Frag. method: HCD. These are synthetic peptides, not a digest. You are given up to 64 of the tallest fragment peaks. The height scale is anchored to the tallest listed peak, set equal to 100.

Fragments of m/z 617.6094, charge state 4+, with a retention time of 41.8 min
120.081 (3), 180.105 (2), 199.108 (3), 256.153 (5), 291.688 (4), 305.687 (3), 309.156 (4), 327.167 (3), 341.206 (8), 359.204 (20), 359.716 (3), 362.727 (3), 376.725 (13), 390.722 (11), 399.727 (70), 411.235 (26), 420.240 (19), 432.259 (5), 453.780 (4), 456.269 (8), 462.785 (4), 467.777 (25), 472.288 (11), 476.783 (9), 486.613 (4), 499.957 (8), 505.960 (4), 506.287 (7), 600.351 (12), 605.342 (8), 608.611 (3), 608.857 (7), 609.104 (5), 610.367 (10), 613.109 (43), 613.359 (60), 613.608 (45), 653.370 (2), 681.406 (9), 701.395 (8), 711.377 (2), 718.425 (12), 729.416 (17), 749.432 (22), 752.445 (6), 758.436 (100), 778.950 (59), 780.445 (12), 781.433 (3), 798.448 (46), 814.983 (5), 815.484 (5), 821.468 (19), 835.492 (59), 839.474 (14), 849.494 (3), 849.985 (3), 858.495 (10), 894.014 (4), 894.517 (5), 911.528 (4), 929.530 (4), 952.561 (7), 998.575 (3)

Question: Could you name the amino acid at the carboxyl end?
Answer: R = arginine.

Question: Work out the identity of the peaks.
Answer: 359.204 [y3] | 180.105 [y3^2] | 472.288 [y4] | 600.351 [y5] | 701.395 [y6] | 798.448 [y7] | 399.727 [y7^2] | 911.528 [y8] | 456.269 [y8^2] | 653.370 [y12^2] | 758.436 [y14^2] | 505.960 [y14^3] | 814.983 [y15^2] | 858.495 [y16^2] | 894.014 [y17^2] | 929.530 [y18^2] | 718.425 [y21^3] | 256.153 [b5^2] | 610.367 [b6] | 305.687 [b6^2] | 681.406 [b7] | 341.206 [b7^2] | 752.445 [b8] | 376.725 [b8^2] | 839.474 [b9] | 420.240 [b9^2] | 952.561 [b10] | 476.783 [b10^2] | 729.416 [b15^2] | 486.613 [b15^3] | 778.950 [b16^2] | 835.492 [b17^2] | 998.575 [b20^2] | 780.445 [y7-H2O] | 390.722 [y7-H2O^2] | 749.432 [y14-H2O^2] | 849.494 [y16-H2O^2] | 849.985 [y16-NH3^2] | 821.468 [b9-H2O] | 411.235 [b9-H2O^2] | 467.777 [b10-H2O^2] | 613.109 [parent-H2O^4] | 613.359 [parent-NH3^4] | 199.108 [internal-PT] | 309.156 [internal-PTQ-H2O] | 327.167 [internal-PTQ] | 605.342 [internal-PLSHAV] | 613.608 [parent-NH3^4 iso1] | 815.484 [y15^2 iso1] | 894.517 [y17^2 iso1]

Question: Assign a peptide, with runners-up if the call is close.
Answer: ASRVPVAASLPLSHAVIPTQLPSR
Confidence: near certain, 99%

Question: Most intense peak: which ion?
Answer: The identity of the m/z 758.436 peak is y14^2: the last 14 residues (PLSHAVIPTQLPSR), charge 2+.